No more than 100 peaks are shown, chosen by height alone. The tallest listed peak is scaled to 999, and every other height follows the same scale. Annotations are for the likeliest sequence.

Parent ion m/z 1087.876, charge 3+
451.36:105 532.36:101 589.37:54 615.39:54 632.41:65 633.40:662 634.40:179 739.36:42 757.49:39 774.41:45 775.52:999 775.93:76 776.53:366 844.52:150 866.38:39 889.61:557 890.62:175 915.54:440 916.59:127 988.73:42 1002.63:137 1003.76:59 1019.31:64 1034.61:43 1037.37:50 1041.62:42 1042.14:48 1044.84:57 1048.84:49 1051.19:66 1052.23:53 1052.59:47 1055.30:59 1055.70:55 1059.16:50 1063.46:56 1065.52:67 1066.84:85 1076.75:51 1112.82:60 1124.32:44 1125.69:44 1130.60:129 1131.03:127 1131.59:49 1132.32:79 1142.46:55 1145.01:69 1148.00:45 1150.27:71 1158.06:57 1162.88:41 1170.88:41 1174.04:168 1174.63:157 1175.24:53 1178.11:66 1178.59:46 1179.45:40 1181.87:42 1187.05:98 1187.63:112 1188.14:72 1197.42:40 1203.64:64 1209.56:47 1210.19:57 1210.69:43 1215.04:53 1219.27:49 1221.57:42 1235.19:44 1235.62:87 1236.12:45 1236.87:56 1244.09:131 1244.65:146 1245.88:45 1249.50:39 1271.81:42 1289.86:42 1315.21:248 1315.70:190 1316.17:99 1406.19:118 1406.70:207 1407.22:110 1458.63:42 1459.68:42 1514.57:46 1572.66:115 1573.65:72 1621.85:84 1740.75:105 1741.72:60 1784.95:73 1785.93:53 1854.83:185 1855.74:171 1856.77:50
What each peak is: 451.36 = y_1 +K[TMTpro]; 775.52 = y_4 +PNL; 889.61 = y_5 +N; 1002.63 = y_6 +L; 1125.69 = y_16++; 1174.04 = y_17++ +P; 1209.56 = y_18++ +A; 1315.21 = y_20++ +PN; 532.36 = b_2 +[TMTpro]-NL; 633.40 = b_3 +T; 844.52 = b_5 +PN; 915.54 = b_6 +A; 1621.85 = b_12; 1784.95 = b_13 +Y; 1130.60 = b_17++; 1187.05 = b_18++ +L; 1244.09 = b_19++ +N; 1406.19 = b_22++ +PNL; 757.49 = y_4-H2O; 615.39 = b_3-H2O; 634.40 = b_3 isotope; 890.62 = y_5 isotope; 916.59 = b_6 isotope; 1003.76 = y_6 isotope; 1785.93 = b_13 isotope
Putative IDs:
#1 [TMTpro]-NLTPNAPNM[Oxidation]C[Carbamidomethyl]GMYC[Carbamidomethyl]SDLLNPNLK[TMTpro] | medium, 70%
#2 [TMTpro]-NLTPNAPNMC[Carbamidomethyl]GM[Oxidation]YC[Carbamidomethyl]SDLLNPNLK[TMTpro] | very low, 30%
The peaks do not settle the modification site.
Neutral mass: 3260.606 Da

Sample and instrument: Species: Macaca mulatta. Adult male rhesus macaques consumed daily THC edibles with stepwise dose increases, then stopped THC; each animal served as its own control. Seminal fluid was sampled before THC, at moderate and heavy THC doses, and after discontinuation, and compared by TMT quantitative proteomics. Sample conditions: run type: fraction series; material: seminal fluid; mixed conditions: pre-THC, moderate THC, heavy THC and post-discontinuation samples plus pooled reference. The digestion used trypsin. Acquired on Orbitrap Fusion. Fragment masses are of low resolution, good to about 0.5 m/z.